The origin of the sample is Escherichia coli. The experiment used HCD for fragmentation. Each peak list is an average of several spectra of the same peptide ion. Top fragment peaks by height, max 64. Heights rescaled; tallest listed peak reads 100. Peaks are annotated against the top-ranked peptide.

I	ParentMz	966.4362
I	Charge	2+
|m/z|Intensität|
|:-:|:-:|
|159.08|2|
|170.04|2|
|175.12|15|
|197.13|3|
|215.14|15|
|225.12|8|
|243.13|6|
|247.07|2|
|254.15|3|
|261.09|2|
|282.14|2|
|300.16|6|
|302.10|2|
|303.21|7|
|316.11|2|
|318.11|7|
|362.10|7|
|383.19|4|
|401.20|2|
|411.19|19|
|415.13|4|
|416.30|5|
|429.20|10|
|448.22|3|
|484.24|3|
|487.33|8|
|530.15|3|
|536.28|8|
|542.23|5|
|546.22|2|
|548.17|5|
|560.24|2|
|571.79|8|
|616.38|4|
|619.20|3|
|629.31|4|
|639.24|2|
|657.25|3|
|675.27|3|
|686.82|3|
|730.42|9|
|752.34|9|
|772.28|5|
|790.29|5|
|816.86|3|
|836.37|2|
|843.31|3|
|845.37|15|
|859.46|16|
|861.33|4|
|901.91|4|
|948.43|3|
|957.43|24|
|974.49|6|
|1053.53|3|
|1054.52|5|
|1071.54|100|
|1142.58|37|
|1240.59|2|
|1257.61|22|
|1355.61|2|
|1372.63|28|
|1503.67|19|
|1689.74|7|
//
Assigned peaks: 175.12 = y(1), 303.21 = y(2), 416.30 = y(3), 487.33 = y(4), 616.38 = y(5), 730.42 = y(6), 859.46 = y(7), 974.49 = y(8), 1071.54 = y(9), 536.28 = y(9)++, 1142.58 = y(10), 571.79 = y(10)++, 1257.61 = y(11), 629.31 = y(11)++, 1372.63 = y(12), 686.82 = y(12)++, 1503.67 = y(13), 752.34 = y(13)++, 816.86 = y(14)++, 1689.74 = y(15), 845.37 = y(15)++, 901.91 = y(16)++, 243.13 = b(2), 300.16 = b(3), 429.20 = b(4), 560.24 = b(5), 675.27 = b(6), 790.29 = b(7), 861.33 = b(8), 1053.53 = y(9)-H2O, 1054.52 = y(9)-NH3, 1240.59 = y(11)-NH3, 1355.61 = y(12)-NH3, 836.37 = y(15)-H2O++, 225.12 = b(2)-H2O, 282.14 = b(3)-H2O, 411.19 = b(4)-H2O, 542.23 = b(5)-H2O, 657.25 = b(6)-H2O, 772.28 = b(7)-H2O, 843.31 = b(8)-H2O, 215.14 = a(2), 401.20 = a(4), 957.43 = p-H2O++, 247.07 = internal-MD, 261.09 = internal-EM, 302.10 = internal-DDA, 318.11 = internal-GEM, 362.10 = internal-MDD
Peptide: ELGEMDDAPDENEALKR
Match confidence: 99%
Could also be: none found
Chemical formula: C78H126N22O33S
Explained intensity: 92%
Bonds covered: 16 of 16
Species: Escherichia coli